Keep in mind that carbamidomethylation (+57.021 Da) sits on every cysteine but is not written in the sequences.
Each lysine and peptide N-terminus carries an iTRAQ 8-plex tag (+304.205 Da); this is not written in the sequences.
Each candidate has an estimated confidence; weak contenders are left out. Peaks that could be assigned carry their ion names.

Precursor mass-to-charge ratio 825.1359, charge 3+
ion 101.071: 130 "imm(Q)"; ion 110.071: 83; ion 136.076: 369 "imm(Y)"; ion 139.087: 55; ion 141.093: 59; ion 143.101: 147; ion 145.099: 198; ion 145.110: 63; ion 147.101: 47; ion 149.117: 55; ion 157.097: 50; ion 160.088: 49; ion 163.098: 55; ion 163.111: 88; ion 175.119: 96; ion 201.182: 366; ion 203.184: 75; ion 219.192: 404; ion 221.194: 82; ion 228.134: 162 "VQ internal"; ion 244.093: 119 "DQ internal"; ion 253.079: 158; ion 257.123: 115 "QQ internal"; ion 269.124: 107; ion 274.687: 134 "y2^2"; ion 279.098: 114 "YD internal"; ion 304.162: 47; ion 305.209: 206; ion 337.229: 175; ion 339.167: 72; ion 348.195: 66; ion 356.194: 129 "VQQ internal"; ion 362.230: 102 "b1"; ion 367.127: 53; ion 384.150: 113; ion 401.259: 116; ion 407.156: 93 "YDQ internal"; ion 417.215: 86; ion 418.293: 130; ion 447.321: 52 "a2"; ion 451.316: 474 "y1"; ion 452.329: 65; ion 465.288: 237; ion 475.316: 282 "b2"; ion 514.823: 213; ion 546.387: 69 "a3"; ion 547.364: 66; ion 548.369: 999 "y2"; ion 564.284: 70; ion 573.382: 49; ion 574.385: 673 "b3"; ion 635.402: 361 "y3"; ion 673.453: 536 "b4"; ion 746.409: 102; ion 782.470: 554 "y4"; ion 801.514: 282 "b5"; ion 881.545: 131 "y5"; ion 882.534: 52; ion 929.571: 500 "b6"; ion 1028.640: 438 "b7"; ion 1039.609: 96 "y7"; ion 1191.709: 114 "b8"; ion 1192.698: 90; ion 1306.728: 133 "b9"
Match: GLVVQQVYDQGTVFSPK
Certainty: 0.99
Modified residues: only the fixed ones
Formula: C99[13C]14H181N27[15N]2O32
Monoisotopic mass: 2472.3838 Da
Backbone bonds with an ion: 15 of 16
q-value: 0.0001
Protein: 60S acidic ribosomal protein P0 (C7M84_022653, A0A3R7T0I1)
Measured neutral mass: 2472.386 Da
Specificity: one end was not made by the enzyme

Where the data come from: Sample source (organism): Penaeus vannamei. Recorded for this sample: material: hepatopancreas; treatment: white spot syndrome virus infection; time: 12 h post infection. Cleaved with trypsin. The instrument in this experiment was Q Exactive HF.